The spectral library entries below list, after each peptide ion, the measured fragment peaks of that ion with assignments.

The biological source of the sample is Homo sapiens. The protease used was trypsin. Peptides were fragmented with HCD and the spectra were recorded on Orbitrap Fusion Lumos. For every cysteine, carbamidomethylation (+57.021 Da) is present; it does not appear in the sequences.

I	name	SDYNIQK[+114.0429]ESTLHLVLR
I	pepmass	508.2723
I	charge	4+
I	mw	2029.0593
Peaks
Masse 157.061 Int. 80
Masse 175.071 Int. 55 a2
Masse 175.119 Int. 27 y1
Masse 178.215 Int. 29
Masse 200.139 Int. 27
Masse 203.066 Int. 51 b2
Masse 233.093 Int. 17
Masse 251.103 Int. 41
Masse 278.114 Int. 79 internal YN
Masse 288.204 Int. 23 y2
Masse 319.212 Int. 51 y5 2+
Masse 387.272 Int. 46 y3
Masse 393.141 Int. 18 internal DYN
Masse 418.253 Int. 18
Masse 455.263 Int. 20
Masse 469.794 Int. 40 y8 2+
Masse 473.944 Int. 14
Masse 474.271 Int. 27
Masse 480.173 Int. 26 b4
Masse 500.357 Int. 71 y4
Masse 517.639 Int. 19 y12 3+
Masse 525.311 Int. 25 y9-H2O 2+
Masse 534.316 Int. 49 y9 2+
Masse 555.656 Int. 14 y13 3+
Masse 593.257 Int. 12 b5
Masse 604.667 Int. 16
Masse 610.010 Int. 24 y14 3+
Masse 626.876 Int. 13
Masse 637.414 Int. 75 y5
Masse 655.383 Int. 71 y10 2+
Masse 710.407 Int. 47 y11-H2O 2+
Masse 710.903 Int. 100 y11-NH3 2+
Masse 719.414 Int. 33 y11 2+
Masse 750.501 Int. 22 y6
Masse 775.954 Int. 42 y12 2+
Masse 832.976 Int. 17 y13 2+
Masse 838.461 Int. 12
Masse 851.543 Int. 18 y7
Masse 938.578 Int. 45 y8
Masse 1067.619 Int. 38 y9
Estimated confidence: 99%

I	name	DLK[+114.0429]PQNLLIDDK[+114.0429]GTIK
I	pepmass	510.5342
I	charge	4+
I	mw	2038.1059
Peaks
Masse 178.207 Int. 45
Masse 178.227 Int. 42
Masse 199.180 Int. 29 internal LL-CO
Masse 201.123 Int. 84 a2
Masse 223.107 Int. 60
Masse 226.118 Int. 12 internal PQ
Masse 227.175 Int. 9 internal LL
Masse 229.118 Int. 15 b2
Masse 251.102 Int. 12
Masse 260.197 Int. 15 y2
Masse 340.160 Int. 12 internal PQN
Masse 418.267 Int. 13 y4
Masse 425.253 Int. 10
Masse 445.747 Int. 8
Masse 453.246 Int. 32 b3-H2O
Masse 468.262 Int. 8
Masse 471.257 Int. 38 b3
Masse 483.329 Int. 9
Masse 502.276 Int. 12 y8 2+
Masse 549.298 Int. 9
Masse 558.814 Int. 15 y9 2+
Masse 566.332 Int. 14 b9-H2O 2+
Masse 582.299 Int. 11 internal K[+114.0429]PQN
Masse 651.296 Int. 9
Masse 660.404 Int. 14 y5
Masse 665.356 Int. 11
Masse 670.328 Int. 14
Masse 695.384 Int. 17
Masse 768.406 Int. 18
Masse 769.401 Int. 31
Masse 775.430 Int. 18 y6
Masse 801.411 Int. 10
Masse 802.411 Int. 10
Masse 808.466 Int. 8
Masse 857.432 Int. 8
Masse 872.435 Int. 11 y7-H2O
Masse 890.458 Int. 100 y7
Masse 1003.538 Int. 42 y8
Masse 1116.632 Int. 16 y9
Masse 1973.989 Int. 10
Estimated confidence: 90%